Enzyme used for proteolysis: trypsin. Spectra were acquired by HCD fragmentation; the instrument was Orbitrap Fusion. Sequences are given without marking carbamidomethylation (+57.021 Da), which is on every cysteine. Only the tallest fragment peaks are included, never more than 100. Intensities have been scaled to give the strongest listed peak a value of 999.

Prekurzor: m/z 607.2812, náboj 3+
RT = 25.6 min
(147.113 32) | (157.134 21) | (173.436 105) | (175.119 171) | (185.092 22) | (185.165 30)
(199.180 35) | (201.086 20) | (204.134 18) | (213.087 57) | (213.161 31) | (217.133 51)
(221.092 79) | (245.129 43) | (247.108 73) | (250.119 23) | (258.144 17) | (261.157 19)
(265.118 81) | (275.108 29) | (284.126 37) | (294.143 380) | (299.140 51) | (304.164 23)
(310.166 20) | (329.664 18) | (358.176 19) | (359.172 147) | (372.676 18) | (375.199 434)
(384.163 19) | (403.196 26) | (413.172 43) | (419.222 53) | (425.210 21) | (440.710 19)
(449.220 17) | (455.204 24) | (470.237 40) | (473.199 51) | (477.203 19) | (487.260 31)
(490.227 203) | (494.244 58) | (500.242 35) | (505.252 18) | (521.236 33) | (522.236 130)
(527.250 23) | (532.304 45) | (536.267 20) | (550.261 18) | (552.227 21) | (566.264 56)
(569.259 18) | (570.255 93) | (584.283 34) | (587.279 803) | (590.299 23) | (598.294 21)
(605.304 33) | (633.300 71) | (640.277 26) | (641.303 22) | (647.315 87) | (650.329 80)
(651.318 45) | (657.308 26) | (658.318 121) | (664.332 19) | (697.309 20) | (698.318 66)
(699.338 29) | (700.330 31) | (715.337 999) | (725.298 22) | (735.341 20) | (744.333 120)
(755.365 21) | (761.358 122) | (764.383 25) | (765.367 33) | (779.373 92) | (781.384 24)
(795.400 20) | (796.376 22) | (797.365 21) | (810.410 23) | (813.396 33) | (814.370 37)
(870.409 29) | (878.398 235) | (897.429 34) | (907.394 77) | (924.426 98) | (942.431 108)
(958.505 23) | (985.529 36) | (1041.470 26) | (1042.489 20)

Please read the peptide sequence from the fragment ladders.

The precursor sits at m/z 607.2812 with charge 3+, so the neutral mass is 1818.822 Da.

y ions: C-terminus first, starting mass water plus a proton (19.018):
y1 175.119: +156.101 = R
y2 304.164: +129.045 = E
y3 375.199: +71.035 = A
y4 490.227: +115.028 = D
y5 587.279: +97.052 = P
y6 658.318: +71.039 = A
y7 715.337: +57.019 = G
y8 878.398: +163.061 = Y
y9 1041.470: +163.072 = Y
Step from the final y ion to the whole peptide (MH+): 778.36 = residues left unassigned

b series read N-terminus first; origin at a proton (1.007):
b? 779.373: +778.366 = residues left unassigned
b? 942.431: +163.058 = Y

That gives [gap 778.366]YYGAPDAER; these steps do not settle the rest.

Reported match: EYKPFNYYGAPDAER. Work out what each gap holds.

778.366: EYKPFN, 778.365 by calculation
Calculated mass 1818.821 Da; observed 1818.822 Da.

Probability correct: 0.99
Peak labels: 715.34 is y7, 587.28 is y5, 375.20 is y3, 294.14 is y5²⁺, 878.40 is y8, 490.23 is y4, 175.12 is y1, 359.17 is PFN internal, 522.24 is PFNY internal, 761.36 is b6-H2O, 658.32 is y6, 942.43 is b7, 924.43 is b7-H2O, 570.26 is y5-NH3, 779.37 is b6, 647.32 is b5-H2O, 265.12 is a2, 221.09 is YG internal, 698.32 is y7-NH3, 213.09 is PD internal, 217.13 is PF-CO internal, 473.20 is y4-NH3, 245.13 is PF internal, 284.13 is APD internal, 814.37 is b14-H2O²⁺, 500.24 is b4-H2O, 521.24 is y9²⁺, 700.33 is y12²⁺, 275.11 is b2-H2O, 403.20 is b3-H2O, 657.31 is b11-NH3²⁺, 1041.47 is y9, 304.16 is y2, 185.09 is PD-CO internal, 755.37 is y13-H2O²⁺, 201.09 is AE internal, 358.18 is y7²⁺, 569.26 is y5-H2O, 329.66 is y6²⁺